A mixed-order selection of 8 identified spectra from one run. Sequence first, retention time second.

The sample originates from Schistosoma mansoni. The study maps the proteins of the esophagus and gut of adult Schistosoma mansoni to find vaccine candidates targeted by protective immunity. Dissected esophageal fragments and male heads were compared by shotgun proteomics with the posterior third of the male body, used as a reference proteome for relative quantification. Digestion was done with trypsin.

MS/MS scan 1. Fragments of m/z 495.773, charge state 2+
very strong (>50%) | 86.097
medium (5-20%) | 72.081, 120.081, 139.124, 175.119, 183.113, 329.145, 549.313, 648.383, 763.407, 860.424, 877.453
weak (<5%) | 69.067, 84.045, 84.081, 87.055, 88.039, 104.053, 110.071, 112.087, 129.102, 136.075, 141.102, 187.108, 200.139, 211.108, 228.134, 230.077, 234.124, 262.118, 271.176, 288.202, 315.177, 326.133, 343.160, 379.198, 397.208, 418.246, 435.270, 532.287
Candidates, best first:
- INDVNFLR | 0.99
Labelled peaks: 72.081 (immonium V) | 86.097 (immonium L/I) | 87.055 (immonium N) | 88.039 (immonium D) | 112.087 (immonium R-17) | 120.081 (immonium F) | 175.119 (y1) | 200.139 (a2) | 211.108 (b2-17) | 228.134 (b2) | 230.077 (internal ND) | 234.124 (internal NF-28) | 262.118 (internal NF) | 271.176 (y2-17) | 288.202 (y2) | 326.133 (b3-17) | 329.145 (internal NDV) | 343.160 (b3) | 418.246 (y3-17) | 435.270 (y3) | 532.287 (y4-17) | 549.313 (y4) | 648.383 (y5) | 763.407 (y6) | 860.424 (y7-17) | 877.453 (y7)
Elution time: 73.0 minutes

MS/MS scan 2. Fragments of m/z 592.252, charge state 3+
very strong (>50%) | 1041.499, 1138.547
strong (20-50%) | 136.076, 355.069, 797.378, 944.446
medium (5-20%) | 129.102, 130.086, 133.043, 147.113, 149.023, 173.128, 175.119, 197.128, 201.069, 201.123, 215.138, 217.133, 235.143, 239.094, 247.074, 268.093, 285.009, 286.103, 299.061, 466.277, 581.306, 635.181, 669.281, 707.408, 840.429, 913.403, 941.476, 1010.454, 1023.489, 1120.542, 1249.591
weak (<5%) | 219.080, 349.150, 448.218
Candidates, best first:
- MDC(+57.02)TEPPFSEDRYK | 0.99
Labelled peaks: 129.102 (y1-18) | 130.086 (y1-17) | 133.043 (immonium C(cam)) | 136.076 (immonium Y) | 147.113 (y1) | 219.080 (a2) | 247.074 (b2) | 466.277 (y3) | 581.306 (y4) | 797.378 (y6) | 944.446 (y7) | 1023.489 (y8-18) | 1041.499 (y8) | 1120.542 (y9-18) | 1138.547 (y9) | 1249.591 (y10-18)
Elution time: 64.3 minutes

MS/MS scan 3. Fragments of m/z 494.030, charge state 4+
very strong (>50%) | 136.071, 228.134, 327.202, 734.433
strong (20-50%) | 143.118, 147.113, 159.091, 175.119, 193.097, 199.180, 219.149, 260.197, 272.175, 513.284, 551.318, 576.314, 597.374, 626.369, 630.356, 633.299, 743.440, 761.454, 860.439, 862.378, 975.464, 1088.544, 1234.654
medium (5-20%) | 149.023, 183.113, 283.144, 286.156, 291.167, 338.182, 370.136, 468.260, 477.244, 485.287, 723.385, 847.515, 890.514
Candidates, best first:
- LNVWILDGNTIHSHLLK | 0.99
Labelled peaks: 147.113 (y1) | 159.091 (immonium W) | 228.134 (b2) | 260.197 (y2) | 286.156 (internal VW) | 327.202 (b3) | 338.182 (internal IHS) | 485.287 (a4) | 513.284 (b4) | 551.318 (y10-18(2+)) | 597.374 (y5) | 626.369 (b5) | 723.385 (b13-18(2+)) | 734.433 (y6) | 847.515 (y7) | 1234.654 (y11)
Elution time: 134.0 minutes

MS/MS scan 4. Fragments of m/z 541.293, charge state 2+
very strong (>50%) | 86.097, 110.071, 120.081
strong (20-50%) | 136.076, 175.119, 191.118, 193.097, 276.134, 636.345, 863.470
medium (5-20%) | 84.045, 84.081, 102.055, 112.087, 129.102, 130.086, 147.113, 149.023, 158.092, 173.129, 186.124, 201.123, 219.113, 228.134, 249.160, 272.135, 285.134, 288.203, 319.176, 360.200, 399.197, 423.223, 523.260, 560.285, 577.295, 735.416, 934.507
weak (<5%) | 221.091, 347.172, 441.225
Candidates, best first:
- FAGAVIYANR | 0.99
Labelled peaks: 86.097 (immonium L/I) | 112.087 (immonium R-17) | 120.081 (immonium F) | 136.076 (immonium Y) | 158.092 (y1-17) | 175.119 (y1) | 191.118 (a2) | 219.113 (b2) | 228.134 (internal GAV) | 272.135 (y2-17) | 276.134 (b3) | 319.176 (a4) | 347.172 (b4) | 360.200 (y3) | 523.260 (y4) | 636.345 (y5) | 735.416 (y6) | 863.470 (y8) | 934.507 (y9)
Elution time: 61.5 minutes

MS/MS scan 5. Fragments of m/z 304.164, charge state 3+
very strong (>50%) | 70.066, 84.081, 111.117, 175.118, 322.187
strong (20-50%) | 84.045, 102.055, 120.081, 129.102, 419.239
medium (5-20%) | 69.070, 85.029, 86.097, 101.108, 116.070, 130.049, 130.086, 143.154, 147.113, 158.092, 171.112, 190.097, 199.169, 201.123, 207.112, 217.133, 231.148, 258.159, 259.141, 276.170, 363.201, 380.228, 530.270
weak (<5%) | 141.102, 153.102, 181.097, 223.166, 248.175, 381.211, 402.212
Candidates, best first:
- KFSEPFR | 0.99
Labelled peaks: 70.066 (immonium P) | 84.045 (immonium E-18) | 84.081 (immonium K-17) | 101.108 (a1) | 102.055 (immonium E) | 120.081 (immonium F) | 158.092 (y1-17) | 175.118 (y1) | 248.175 (a2) | 258.159 (b2-18) | 259.141 (b2-17) | 276.170 (b2) | 322.187 (y2) | 363.201 (b3) | 402.212 (y3-17) | 419.239 (y3) | 530.270 (y4-18)
Elution time: 30.6 minutes

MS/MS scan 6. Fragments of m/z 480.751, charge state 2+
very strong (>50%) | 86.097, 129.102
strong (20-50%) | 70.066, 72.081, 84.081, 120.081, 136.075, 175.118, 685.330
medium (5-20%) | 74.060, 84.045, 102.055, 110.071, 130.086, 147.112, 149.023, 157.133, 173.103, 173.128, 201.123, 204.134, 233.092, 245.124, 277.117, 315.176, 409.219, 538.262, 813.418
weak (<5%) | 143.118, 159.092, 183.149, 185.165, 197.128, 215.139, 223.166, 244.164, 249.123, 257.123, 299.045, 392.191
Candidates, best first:
- FKFEFSR | 0.99
Labelled peaks: 84.045 (immonium E-18) | 84.081 (immonium K-17) | 102.055 (immonium E) | 120.081 (immonium F) | 175.118 (y1) | 245.124 (y2-17) | 392.191 (y3-17) | 409.219 (y3) | 538.262 (y4) | 685.330 (y5) | 813.418 (y6)
Elution time: 66.4 minutes

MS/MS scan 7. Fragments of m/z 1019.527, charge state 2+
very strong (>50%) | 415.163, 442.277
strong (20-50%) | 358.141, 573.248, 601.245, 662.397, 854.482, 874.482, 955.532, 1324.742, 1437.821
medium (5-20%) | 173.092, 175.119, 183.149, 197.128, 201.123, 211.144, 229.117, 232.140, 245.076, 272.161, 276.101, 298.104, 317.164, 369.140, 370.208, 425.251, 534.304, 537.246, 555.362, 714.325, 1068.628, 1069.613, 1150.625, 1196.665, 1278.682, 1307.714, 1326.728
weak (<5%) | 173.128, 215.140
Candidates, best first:
- (-17.03)-QVM(+15.99)GWIQQLTGQNIPLGR | 0.99
Labelled peaks: 175.119 (y1) | 183.149 (internal IP-28) | 197.128 (internal LT-18) | 211.144 (internal IP) | 215.140 (internal LT) | 232.140 (y2) | 272.161 (internal LTG) | 358.141 (b3) | 370.208 (internal IQQ) | 415.163 (b4) | 425.251 (y4-17) | 442.277 (y4) | 537.246 (b5-64) | 555.362 (y5) | 573.248 (a5) | 601.245 (b5) | 714.325 (b6) | 854.482 (y8) | 955.532 (y9) | 1068.628 (y10) | 1196.665 (y11) | 1307.714 (y12-17) | 1324.742 (y12) | 1437.821 (y13)
Elution time: 200.4 minutes

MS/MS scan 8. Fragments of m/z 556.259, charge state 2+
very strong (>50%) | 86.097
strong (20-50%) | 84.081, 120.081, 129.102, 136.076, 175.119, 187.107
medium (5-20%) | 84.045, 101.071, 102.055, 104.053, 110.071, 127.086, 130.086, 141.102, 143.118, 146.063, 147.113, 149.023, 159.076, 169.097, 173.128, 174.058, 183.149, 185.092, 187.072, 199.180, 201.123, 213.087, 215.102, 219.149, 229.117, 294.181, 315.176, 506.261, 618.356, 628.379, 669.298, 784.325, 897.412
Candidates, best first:
- DVIDAMYER | 0.99
Labelled peaks: 84.045 (immonium E-18) | 86.097 (immonium L/I) | 102.055 (immonium E) | 104.053 (immonium M) | 136.076 (immonium Y) | 159.076 (internal DA-28) | 175.119 (y1) | 187.072 (internal DA) | 187.107 (a2) | 201.123 (internal ID-28) | 215.102 (b2) | 229.117 (internal ID) | 669.298 (y5) | 784.325 (y6) | 897.412 (y7)
Elution time: 85.2 minutes